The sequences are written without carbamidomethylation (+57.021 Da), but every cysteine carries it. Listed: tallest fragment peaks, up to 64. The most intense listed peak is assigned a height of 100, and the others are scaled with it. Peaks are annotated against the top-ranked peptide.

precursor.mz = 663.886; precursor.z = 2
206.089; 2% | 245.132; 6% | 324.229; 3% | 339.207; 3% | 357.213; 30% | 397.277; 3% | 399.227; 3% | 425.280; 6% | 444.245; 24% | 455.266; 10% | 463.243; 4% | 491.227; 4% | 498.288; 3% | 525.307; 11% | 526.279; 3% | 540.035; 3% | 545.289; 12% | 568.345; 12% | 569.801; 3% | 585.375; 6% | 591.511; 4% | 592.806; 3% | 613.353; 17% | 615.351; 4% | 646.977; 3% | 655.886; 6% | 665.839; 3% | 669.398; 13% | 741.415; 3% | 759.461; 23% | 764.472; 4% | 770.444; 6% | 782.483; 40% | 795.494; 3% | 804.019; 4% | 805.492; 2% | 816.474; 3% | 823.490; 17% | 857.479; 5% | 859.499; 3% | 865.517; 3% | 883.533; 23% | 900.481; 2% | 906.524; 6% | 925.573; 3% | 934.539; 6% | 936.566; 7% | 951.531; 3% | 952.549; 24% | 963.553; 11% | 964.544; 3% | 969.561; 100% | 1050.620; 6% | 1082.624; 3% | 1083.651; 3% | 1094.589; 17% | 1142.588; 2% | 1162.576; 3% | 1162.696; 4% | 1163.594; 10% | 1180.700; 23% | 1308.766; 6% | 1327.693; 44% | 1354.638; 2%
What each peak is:
357.21  y3 +PLQ
444.25  y4 +S
545.29  y5 +T
969.56  y8 +PLK[hydroxyisobutyryl]
245.13  b2 +IM
455.27  b4 +IP
568.35  b5 +L
782.48  b6 +K[hydroxyisobutyryl]
883.53  b7 +T
1180.70  b10 +SPL
741.42  y6-H2O
764.47  b6-H2O
865.52  b7-H2O
952.55  b8-H2O
525.31  b9-H2O++
1162.70  b10-H2O
324.23  internal-IPL
613.35  internal-PLK[hydroxyisobutyryl]TS
Best candidate: IMIPLK[hydroxyisobutyryl]TSPLQ (prob. 90%)
Mods: hydroxyisobutyrylation on K6
Molecular formula: C61H107N13O17S
Explained intensity: 55%
Bonds covered: 8 of 10
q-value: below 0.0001
Protein's organism: Mus musculus
Neutral mass: 1325.757 Da
Residues whose order the peaks leave open: I1-M2, P9-L10

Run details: The biological source of the sample is Mus musculus. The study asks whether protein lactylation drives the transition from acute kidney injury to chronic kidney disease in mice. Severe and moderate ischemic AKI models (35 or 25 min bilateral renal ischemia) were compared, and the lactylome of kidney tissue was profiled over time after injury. Sample conditions: material: kidney. Enzyme: trypsin. Which instrument? timsTOF Pro. Fragment m/z values are singly charged equivalents where a charge could be assigned, and as recorded otherwise.